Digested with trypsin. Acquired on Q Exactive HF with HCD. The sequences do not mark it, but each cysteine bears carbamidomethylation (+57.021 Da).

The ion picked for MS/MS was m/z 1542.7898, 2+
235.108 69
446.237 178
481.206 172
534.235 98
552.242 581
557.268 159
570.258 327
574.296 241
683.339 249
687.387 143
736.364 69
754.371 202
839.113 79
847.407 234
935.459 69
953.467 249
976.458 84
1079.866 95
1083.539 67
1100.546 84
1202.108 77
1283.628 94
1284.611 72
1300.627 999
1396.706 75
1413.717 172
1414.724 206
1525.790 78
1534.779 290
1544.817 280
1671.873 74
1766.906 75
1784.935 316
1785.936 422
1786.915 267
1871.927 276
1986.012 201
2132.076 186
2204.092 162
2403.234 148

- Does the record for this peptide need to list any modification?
  No, nothing to report.

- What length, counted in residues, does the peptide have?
  A total of 27 residues.

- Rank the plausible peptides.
  SFYTAIAQAFLSNEKLPNLECIQNANK
Match probability: 90%
Could also be: nothing close

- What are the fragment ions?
    446.237 y4
  574.296 y5
  687.387 y6
  847.407 y7
  976.458 y8
  1300.627 y11
  1413.717 y12
  1871.927 y16
  2132.076 y18
  235.108 b2
  570.258 b5
  683.339 b6
  754.371 b7
  953.467 b9
  1100.546 b10
  1414.724 b13
  1784.935 b16
  557.268 y5-NH3
  481.206 b4-H2O
  552.242 b5-H2O
  736.364 b7-H2O
  935.459 b9-H2O
  1283.628 b12-NH3
  1396.706 b13-H2O
  1766.906 b16-H2O
  1785.936 b16 iso1

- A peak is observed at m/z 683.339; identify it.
  mz=683.339; ion=b6; description=the first 6 residues (SFYTAI), charge 1+